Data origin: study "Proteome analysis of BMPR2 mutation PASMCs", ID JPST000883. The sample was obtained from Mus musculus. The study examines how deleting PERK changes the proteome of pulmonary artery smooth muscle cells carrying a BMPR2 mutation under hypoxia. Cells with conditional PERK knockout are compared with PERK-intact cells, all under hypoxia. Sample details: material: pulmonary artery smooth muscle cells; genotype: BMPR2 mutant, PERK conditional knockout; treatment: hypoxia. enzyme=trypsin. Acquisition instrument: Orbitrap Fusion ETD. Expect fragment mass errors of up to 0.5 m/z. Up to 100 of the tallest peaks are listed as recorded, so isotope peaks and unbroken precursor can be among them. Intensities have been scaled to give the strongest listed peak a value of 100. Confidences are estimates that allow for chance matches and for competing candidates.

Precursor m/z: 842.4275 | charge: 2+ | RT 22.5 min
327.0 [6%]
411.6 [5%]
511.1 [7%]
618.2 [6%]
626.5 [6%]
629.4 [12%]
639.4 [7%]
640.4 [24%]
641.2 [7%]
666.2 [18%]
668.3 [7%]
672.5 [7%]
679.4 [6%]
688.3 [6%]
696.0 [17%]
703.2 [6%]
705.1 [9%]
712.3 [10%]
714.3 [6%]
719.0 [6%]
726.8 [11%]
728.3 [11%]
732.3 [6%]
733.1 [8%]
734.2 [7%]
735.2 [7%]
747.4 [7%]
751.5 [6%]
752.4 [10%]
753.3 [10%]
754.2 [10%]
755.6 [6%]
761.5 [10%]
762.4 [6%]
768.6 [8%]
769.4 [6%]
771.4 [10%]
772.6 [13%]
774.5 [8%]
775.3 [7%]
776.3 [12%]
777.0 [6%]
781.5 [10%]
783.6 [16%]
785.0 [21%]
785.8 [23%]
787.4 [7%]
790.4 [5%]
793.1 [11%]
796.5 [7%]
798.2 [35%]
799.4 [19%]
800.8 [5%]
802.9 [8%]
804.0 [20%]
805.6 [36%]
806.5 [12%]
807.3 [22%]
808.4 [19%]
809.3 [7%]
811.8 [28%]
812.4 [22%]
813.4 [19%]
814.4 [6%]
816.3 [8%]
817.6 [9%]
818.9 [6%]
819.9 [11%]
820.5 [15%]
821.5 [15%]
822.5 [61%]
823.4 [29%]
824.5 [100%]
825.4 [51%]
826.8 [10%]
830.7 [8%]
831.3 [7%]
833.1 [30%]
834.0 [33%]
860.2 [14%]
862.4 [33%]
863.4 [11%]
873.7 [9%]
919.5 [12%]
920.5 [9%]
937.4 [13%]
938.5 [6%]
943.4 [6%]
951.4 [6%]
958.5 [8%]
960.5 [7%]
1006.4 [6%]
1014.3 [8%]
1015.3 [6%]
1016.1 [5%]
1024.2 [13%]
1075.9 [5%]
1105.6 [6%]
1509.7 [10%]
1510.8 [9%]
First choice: FKENVEDGRASIYR
Match confidence: 0.99
Alternative assignments: n/a
PTMs: none; Theoretical neutral mass: 1682.8376 Da; Error: +1.7 ppm; Matched intensity: 20%; Backbone bonds with an ion: 7 of 13; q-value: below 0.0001; Protein match: Dimethylaniline monooxygenase [N-oxide-forming] 2 (Fmo2, Q8K2I3); Protein positions: 43-56; Species: Mus musculus; Residues the ladder does not order: F1-K2, N4-V5, R9-Y13
Labelled peaks:
y7	822.5
y8	937.4
y11²⁺	640.4
y12²⁺	705.1
b5	618.2
b7	862.4
b8	919.5
b13	1509.7
p-H2O²⁺	833.1
y7+i	823.4
b7+i	863.4
b8+i	920.5
y8+i	938.5
b13+i	1510.8